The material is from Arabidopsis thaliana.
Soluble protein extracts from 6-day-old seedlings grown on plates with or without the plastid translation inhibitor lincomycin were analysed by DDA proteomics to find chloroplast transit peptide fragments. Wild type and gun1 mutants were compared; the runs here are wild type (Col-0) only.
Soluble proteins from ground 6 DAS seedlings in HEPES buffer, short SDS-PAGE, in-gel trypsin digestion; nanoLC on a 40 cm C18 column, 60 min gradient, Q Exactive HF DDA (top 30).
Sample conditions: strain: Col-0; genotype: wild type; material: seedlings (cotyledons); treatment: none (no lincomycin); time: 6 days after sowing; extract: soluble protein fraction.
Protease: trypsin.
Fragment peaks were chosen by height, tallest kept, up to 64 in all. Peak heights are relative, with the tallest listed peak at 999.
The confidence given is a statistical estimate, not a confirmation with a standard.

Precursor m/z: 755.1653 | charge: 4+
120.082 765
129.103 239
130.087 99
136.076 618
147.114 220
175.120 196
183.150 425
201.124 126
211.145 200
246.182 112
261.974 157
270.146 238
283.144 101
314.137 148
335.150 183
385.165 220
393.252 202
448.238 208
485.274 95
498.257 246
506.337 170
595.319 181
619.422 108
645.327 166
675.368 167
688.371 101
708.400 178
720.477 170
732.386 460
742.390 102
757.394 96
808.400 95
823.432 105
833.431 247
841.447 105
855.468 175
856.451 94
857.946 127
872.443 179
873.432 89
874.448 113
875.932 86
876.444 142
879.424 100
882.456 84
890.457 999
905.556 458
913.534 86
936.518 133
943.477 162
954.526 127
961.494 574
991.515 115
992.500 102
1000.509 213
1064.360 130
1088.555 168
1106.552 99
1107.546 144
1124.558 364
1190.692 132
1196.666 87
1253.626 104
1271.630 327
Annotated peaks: 147.11 y(1); 246.18 y(2); 393.25 y(3); 506.34 y(4); 619.42 y(5); 720.48 y(6); 905.56 y(8); 1190.69 y(11); 841.45 b(7); 954.53 b(8); 857.95 b(14)++; 1000.51 b(17)++; 129.10 y(1)-H2O; 130.09 y(1)-NH3; 708.40 y(13)-NH3++; 595.32 b(5)-H2O; 823.43 b(7)-H2O; 936.52 b(8)-H2O; 991.52 b(17)-H2O++; 485.27 internal NKIE; 120.08 immonium F
Proposed peptides: {"EQNKIEVIKDQIM(ox)ELGDIGQTIIFVK": "fairly confident, 90%"}
Mods: oxidation on M13
Elemental formula: C134H225N33O43S
Matched intensity: 31%
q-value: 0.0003
Observed mass: 3016.632 Da